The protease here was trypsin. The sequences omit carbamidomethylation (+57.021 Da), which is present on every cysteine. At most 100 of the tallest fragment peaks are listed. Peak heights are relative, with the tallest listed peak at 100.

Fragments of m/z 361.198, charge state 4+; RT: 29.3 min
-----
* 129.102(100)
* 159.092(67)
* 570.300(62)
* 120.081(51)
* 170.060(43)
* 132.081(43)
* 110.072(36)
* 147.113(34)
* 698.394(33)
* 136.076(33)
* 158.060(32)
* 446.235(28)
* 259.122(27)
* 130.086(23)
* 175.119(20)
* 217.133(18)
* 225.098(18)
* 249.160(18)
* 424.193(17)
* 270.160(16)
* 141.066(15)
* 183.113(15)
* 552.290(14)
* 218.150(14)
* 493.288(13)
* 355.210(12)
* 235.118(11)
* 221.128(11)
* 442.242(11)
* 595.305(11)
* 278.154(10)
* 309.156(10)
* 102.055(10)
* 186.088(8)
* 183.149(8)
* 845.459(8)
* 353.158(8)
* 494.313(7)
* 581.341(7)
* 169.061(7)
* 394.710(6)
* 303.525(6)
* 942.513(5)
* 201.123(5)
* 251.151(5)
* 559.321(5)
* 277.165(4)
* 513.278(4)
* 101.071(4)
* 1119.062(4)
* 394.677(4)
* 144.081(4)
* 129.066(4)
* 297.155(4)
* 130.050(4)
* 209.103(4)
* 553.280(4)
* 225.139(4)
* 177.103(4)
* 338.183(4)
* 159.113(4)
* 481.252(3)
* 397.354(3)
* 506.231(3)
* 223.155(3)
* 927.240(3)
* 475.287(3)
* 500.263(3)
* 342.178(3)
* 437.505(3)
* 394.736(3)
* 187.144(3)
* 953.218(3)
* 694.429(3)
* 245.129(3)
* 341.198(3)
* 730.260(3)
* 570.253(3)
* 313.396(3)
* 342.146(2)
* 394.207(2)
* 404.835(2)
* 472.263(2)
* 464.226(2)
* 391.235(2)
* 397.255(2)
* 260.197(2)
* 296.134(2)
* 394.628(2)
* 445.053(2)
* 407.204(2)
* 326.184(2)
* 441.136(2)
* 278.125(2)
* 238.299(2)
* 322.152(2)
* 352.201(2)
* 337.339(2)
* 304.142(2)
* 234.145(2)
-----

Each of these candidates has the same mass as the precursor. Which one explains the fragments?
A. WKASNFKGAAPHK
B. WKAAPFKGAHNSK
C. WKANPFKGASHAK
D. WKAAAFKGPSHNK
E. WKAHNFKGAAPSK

C fits best.

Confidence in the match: high, 99%
Peak assignments: 110.072 immonium H | 120.081 immonium F | 129.102 y1-H2O | 130.086 y1-NH3 | 147.113 y1 | 159.092 immonium W | 201.123 y2-NH3 | 218.150 y2 | 278.125 ASH-H2O internal | 296.134 ASH internal | 338.183 y3-NH3 | 353.158 GASH internal | 355.210 y3 | 442.242 y4 | 500.263 b4 | 513.278 y5 | 552.290 y6-H2O | 570.300 y6 | 698.394 y7 | 845.459 y8 | 942.513 y9